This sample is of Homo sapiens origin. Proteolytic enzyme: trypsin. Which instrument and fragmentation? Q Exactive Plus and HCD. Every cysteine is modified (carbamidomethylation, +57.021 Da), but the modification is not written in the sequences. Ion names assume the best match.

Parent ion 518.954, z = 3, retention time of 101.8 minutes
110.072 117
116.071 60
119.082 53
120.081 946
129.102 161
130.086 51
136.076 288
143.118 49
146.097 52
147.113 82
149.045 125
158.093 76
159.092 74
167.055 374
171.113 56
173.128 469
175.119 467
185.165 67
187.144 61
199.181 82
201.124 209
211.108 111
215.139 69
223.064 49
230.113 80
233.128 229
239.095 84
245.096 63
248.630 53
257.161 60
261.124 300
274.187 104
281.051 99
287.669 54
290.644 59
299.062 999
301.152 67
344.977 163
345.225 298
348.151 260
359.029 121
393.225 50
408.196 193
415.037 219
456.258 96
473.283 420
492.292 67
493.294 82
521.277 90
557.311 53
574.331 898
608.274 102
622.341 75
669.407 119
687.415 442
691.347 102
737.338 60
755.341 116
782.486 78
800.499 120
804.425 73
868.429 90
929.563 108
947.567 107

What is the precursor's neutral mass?
1553.840 Da, which is the difference m/z − 1.00728 multiplied by 3.

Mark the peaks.
175.119 (y1), 274.187 (y2), 345.225 (y3), 473.283 (y4), 574.331 (y5), 287.669 (y5++), 687.415 (y6), 800.499 (y7), 947.567 (y8), 201.124 (b2), 608.274 (b5), 755.341 (b6), 868.429 (b7), 158.093 (y1-NH3), 257.161 (y2-NH3), 456.258 (y4-NH3), 669.407 (y6-H2O), 782.486 (y7-H2O), 929.563 (y8-H2O), 691.347 (b6-CH4SO), 737.338 (b6-H2O), 804.425 (b7-CH4SO), 173.128 (a2), 143.118 (int AV-CO), 171.113 (int AV), 187.144 (int LT-CO), 215.139 (int LT), 230.113 (int TQ), 233.128 (int PY-CO), 245.096 (int M(+15.99)P), 261.124 (int PY), 301.152 (int TQA), 521.277 (int PYFL), 120.081 (F immonium), 136.076 (Y immonium)

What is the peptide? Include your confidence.
SLM(+15.99)PYFLLTQAVR
Est. probability: 99%

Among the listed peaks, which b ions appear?
b2, b5, b6 and b7.

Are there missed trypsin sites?
No.

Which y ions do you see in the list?
y1, y2, y3, y4, y5, y6, y7 and y8.

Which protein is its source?
26S proteasome non-ATPase regulatory subunit 3 (PSMD3, O43242), residues 356 to 368.